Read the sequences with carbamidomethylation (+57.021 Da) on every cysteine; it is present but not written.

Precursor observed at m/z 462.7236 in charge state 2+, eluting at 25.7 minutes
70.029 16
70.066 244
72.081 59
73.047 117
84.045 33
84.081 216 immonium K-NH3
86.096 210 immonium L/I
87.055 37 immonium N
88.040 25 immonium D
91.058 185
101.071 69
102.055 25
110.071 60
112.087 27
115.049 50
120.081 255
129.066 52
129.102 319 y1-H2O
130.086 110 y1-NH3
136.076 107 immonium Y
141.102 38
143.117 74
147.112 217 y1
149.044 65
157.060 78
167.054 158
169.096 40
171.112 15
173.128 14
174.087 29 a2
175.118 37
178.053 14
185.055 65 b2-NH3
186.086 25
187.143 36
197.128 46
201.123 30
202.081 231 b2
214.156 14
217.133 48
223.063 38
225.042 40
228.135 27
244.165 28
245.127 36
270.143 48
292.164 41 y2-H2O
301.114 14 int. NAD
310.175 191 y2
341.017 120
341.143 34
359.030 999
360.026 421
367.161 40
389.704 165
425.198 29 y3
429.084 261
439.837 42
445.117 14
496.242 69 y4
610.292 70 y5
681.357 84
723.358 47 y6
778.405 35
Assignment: SNLNADYK
Conf.: confident
PTMs: none
Mass error: -2.4 ppm
Cleavages seen: 6 of 7
Protein: eIF-2-alpha kinase activator GCN1 (GCN1, P33892)
Position in protein: 387-394
Species: Saccharomyces cerevisiae
Precursor neutral mass: 923.433 Da
Order not fixed by the main ion series: S1-N2

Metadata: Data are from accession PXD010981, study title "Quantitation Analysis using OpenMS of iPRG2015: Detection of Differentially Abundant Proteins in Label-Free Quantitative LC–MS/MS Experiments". Sample from Saccharomyces cerevisiae. Conditions of this sample: strain: S288c (ATCC 204508); material: tryptic digest of whole cells with spiked-in protein digests; spike-in mixture: sample 1. Proteolysis: trypsin. Instrument: Q Exactive, HCD.